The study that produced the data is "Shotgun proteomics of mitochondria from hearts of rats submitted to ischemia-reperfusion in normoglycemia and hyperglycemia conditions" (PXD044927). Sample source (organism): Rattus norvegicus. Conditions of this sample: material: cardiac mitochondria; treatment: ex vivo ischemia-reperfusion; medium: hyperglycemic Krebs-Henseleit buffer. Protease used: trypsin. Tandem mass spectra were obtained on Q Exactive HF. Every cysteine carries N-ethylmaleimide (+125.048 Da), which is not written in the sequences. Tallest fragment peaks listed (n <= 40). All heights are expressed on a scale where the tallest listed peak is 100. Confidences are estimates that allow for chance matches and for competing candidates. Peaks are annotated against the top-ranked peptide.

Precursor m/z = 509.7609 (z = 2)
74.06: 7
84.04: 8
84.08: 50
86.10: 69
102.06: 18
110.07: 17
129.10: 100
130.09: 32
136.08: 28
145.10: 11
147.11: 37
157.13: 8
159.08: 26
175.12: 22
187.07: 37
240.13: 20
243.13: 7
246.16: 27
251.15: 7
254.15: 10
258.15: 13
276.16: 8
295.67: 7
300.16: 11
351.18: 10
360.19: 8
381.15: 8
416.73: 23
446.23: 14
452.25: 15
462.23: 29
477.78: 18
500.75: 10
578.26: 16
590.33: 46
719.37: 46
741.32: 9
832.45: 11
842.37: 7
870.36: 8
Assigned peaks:
y1	175.12
y2	246.16
y4	462.23
y5	590.33
y5++	295.67
y6	719.37
y6++	360.19
y7	832.45
y7++	416.73
y8++	452.25
b2	187.07
b3	300.16
y6-H2O++	351.18
a2	159.08
parent-H2O++	500.75
internal-EK-H2O	240.13
internal-LE	243.13
internal-EK	258.15
immonium E-H2O	84.04
immonium K-NH3	84.08
immonium L/I	86.10
immonium E	102.06
Top hit: DALEKSEAR
Estimated confidence: 0.99
Calculated monoisotopic mass: 1017.5091 Da
Mass error: -1.8 ppm
Backbone bonds with an ion: 7 of 8
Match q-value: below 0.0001
Residues the ladder does not order: S6-E7